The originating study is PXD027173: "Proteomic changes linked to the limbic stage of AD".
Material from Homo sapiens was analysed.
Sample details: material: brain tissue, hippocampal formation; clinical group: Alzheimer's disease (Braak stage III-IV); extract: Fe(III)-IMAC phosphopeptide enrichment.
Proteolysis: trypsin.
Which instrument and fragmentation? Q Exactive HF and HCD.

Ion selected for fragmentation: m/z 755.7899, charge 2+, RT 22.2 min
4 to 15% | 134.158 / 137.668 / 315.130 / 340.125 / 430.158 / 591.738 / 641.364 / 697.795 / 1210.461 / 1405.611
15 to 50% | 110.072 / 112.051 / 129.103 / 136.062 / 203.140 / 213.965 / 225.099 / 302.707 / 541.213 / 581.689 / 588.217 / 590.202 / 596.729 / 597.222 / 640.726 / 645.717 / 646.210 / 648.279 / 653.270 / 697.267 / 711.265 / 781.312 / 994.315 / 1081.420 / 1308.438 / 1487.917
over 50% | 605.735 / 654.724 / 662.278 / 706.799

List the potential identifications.
HSDS[Phospho]KEDDGQEIA, 99%

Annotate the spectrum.
y2 +IA at 203.14, b2 +HS at 225.10, b3 +D at 340.13, b8 at 994.32, b10²⁺ +GQ at 590.20, b11 +E at 1308.44, b11²⁺ at 654.72, b12²⁺ +I at 711.27, b7-H3PO4 at 781.31, b10-H3PO4 at 1081.42, b10-H3PO4²⁺ at 541.21, b10-NH3²⁺ at 581.69, b11-H3PO4 at 1210.46, b11-H3PO4²⁺ at 605.74, b11-H2O²⁺ at 645.72, b11-NH3²⁺ at 646.21, b12-H3PO4²⁺ at 662.28, p-H3PO4²⁺ at 706.80, GQE internal at 315.13, DGQE internal at 430.16, imm. H at 110.07

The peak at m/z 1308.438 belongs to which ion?
m/z: 1308.438 | Ion: b11 | Description: the first 11 residues (HSDSKEDDGQE), charge 1+

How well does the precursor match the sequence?
By calculation the m/z is 755.7883, which means an error of +2.1 ppm.

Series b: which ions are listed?
b2, b3, b8, b10, b11 and b12.